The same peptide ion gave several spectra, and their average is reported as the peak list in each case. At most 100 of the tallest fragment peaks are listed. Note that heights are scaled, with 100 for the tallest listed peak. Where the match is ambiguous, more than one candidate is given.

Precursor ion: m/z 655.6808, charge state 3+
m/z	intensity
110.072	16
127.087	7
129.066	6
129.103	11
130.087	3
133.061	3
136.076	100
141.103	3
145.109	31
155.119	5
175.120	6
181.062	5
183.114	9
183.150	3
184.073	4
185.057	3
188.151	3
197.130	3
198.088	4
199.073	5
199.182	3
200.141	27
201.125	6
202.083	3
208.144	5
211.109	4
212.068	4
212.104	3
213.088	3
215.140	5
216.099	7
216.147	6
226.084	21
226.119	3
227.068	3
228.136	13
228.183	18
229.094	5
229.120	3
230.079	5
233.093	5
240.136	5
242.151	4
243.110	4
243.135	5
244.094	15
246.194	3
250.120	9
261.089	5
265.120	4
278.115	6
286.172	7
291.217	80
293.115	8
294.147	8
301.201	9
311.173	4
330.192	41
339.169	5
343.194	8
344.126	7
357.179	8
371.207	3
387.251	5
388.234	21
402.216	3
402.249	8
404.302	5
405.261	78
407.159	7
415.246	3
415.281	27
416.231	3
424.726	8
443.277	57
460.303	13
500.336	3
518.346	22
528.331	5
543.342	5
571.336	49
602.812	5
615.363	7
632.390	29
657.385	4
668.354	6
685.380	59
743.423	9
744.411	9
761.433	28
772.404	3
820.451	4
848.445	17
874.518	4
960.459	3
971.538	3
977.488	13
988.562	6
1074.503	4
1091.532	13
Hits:
1. [iTRAQ4plex]-ANIQNYENIENINK[iTRAQ4plex] (prob. 0.99)
PTMs: an iTRAQ 4-plex tag on the N-terminus and an iTRAQ 4-plex tag on K14
Chemical formula: C79[13C]6H137N23[15N]2O28
Monoisotopic mass: 1964.0207 Da
Intensity explained: 76%
Bonds covered: 13 of 13
Order taken from the database: none
Matched peaks: immonium Y = 136.076 | y(1) = 291.217 | y(2) = 405.261 | b(5) = 685.380 | b(3) = 443.277 | b(4) = 571.336 | b(2) = 330.192 | cleaved tag = 145.109 | y(4) = 632.390 | y(5) = 761.433 | a(3) = 415.281 | internal-NI-CO = 200.141 | y(3) = 518.346 | internal-EN-H2O = 226.084 | y(2)-NH3 = 388.234 | b(6) = 848.445 | internal-EN = 244.094 | internal-NI = 228.136 | b(8) = 1091.532 | b(7) = 977.488 | y(5)-NH3 = 744.411 | internal-NY-CO = 250.120 | y(5)-H2O = 743.423 | internal-ENI = 357.179 | internal-YE = 293.115 | y(4)-NH3 = 615.363 | internal-NYE = 407.159 | internal-EN-CO = 216.099 | internal-NY = 278.115 | b(1) = 216.147 | b(5)-NH3 = 668.354 | y(7) = 988.562 | internal-IE-CO = 215.140 | a(4) = 543.342 | y(2)-H2O = 387.251 | internal-ENI-H2O = 339.169 | internal-IE = 243.135 | y(6) = 874.518 | a(6) = 820.451 | internal-IQ = 242.151 | b(8)-NH3 = 1074.503 | a(5) = 657.385 | internal-QN = 243.110 | internal-YE-CO = 265.120 | a(1) = 188.151 | y(3)-H2O = 500.336 | y(7)-NH3 = 971.538 | b(7)-NH3 = 960.459

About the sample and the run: The biological source of the sample is Plasmodium falciparum. How were the ions fragmented? By HCD.